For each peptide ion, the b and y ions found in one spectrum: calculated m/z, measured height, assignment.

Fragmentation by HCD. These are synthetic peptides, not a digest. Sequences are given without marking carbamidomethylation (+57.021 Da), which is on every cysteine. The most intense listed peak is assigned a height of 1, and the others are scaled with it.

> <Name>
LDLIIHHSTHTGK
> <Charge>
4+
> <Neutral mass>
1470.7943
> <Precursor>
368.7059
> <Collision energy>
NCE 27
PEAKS
147.113: 0.089 y1
204.134: 0.229 y2
221.624: 0.035 y4²⁺
229.118: 0.460 b2
302.151: 0.050 y8³⁺
305.182: 0.245 y3
339.846: 0.058 y9³⁺
342.202: 0.106 b3
377.540: 0.104 y10³⁺
384.193: 0.251 y7²⁺
415.235: 0.040 y11³⁺
442.241: 0.116 y4
452.723: 1.000 y8²⁺
509.265: 0.585 y9²⁺
543.289: 0.120 y5
565.807: 0.705 y10²⁺
630.321: 0.360 y6
767.379: 0.761 y7
904.438: 0.165 y8

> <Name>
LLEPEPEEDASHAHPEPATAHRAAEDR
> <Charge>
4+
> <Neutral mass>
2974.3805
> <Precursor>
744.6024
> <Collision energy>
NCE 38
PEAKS
175.119: 0.540 y1
227.175: 0.403 b2
290.146: 0.190 y2
589.287: 0.103 y16³⁺
597.802: 0.406 y11²⁺
641.977: 0.079 y18³⁺
680.319: 0.089 y19³⁺
710.850: 1.000 y13²⁺
723.334: 0.139 y20³⁺
766.348: 0.203 y21³⁺
779.379: 0.267 y14²⁺
798.699: 0.560 y22³⁺
814.898: 0.233 y15²⁺
841.713: 0.071 y23³⁺
883.427: 0.106 y16²⁺
926.943: 0.101 y17²⁺
962.462: 0.143 y18²⁺
1197.545: 0.143 y22²⁺

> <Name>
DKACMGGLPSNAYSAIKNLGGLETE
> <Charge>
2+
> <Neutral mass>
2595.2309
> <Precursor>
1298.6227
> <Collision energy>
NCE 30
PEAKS
244.129: 0.046 b2
249.108: 0.061 y2
315.166: 0.038 b3
378.151: 0.024 y3
475.197: 0.125 b4
605.278: 0.094 y6
606.237: 0.141 b5
663.259: 0.069 b6
718.362: 0.149 y7
720.280: 0.088 b7
762.334: 0.030 b15²⁺
832.405: 0.118 y8
833.364: 1.000 b8
930.417: 0.045 b9
939.945: 0.081 b18²⁺
960.500: 0.350 y9
996.487: 0.141 b19²⁺
1017.449: 0.028 b10
1024.998: 0.062 b20²⁺
1053.509: 0.036 b21²⁺
1073.584: 0.113 y10
1110.051: 0.170 b22²⁺
1131.492: 0.056 b11
1144.621: 0.073 y11
1174.572: 0.249 b23²⁺
1202.529: 0.065 b12
1225.096: 0.156 b24²⁺
1231.653: 0.113 y12
1241.109: 0.151 y24²⁺
1365.593: 0.054 b13
1394.716: 0.045 y13
1452.625: 0.032 b14
1465.753: 0.033 y14

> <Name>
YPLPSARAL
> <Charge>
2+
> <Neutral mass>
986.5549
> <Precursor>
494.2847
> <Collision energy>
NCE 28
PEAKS
132.102: 0.010 y1
261.123: 0.257 b2
307.685: 0.171 y6²⁺
364.227: 0.055 y7²⁺
374.207: 0.130 b3
393.219: 0.005 b7²⁺
412.753: 0.135 y8²⁺
428.737: 0.011 b8²⁺
430.277: 0.006 y4
471.260: 0.004 b4
517.309: 0.041 y5
614.362: 1.000 y6
727.446: 0.254 y7
824.499: 0.077 y8

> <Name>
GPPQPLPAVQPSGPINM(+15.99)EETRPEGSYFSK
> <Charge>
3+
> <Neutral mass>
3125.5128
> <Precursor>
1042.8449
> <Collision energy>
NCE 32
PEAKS
147.113: 0.054 y1
155.081: 1.000 b2
234.145: 0.145 y2
252.134: 0.279 b3
380.193: 0.620 b4
477.246: 0.077 b5
544.277: 0.037 y4
586.291: 0.020 y10²⁺
590.330: 0.340 b6
631.309: 0.021 y5
688.330: 0.104 y6
758.420: 0.044 b8
817.373: 0.013 y7
845.872: 0.017 y14²⁺
857.488: 0.060 b9
914.425: 0.094 y8
950.941: 0.016 y16²⁺
979.452: 0.057 y17²⁺
985.547: 0.058 b10
1022.968: 0.019 y18²⁺
1070.526: 0.034 y9
1071.494: 0.295 y19²⁺
1135.523: 0.038 y20²⁺
1171.574: 0.062 y10
1185.057: 0.022 y21²⁺
1220.576: 0.042 y22²⁺
1269.103: 0.251 y23²⁺
1300.617: 0.029 y11
1325.645: 0.026 y24²⁺
1374.171: 0.110 y25²⁺
1429.659: 0.074 y12
1438.200: 0.021 y26²⁺
1576.695: 0.023 y13
1690.738: 0.029 y14
1957.896: 0.018 y17

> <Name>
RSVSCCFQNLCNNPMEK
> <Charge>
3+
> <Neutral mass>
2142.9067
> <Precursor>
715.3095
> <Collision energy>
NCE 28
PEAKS
147.113: 0.334 y1
343.209: 0.090 b3
430.241: 0.109 b4
504.249: 0.538 y4
513.218: 0.112 b8²⁺
570.240: 0.319 b9²⁺
590.271: 0.302 b5
626.782: 0.396 b10²⁺
732.334: 0.417 y6
750.302: 0.720 b6
869.366: 0.185 b14²⁺
892.365: 1.000 y7
897.371: 0.449 b7
1005.449: 0.291 y8
1025.429: 0.292 b8
1119.492: 0.433 y9
1139.472: 0.256 b9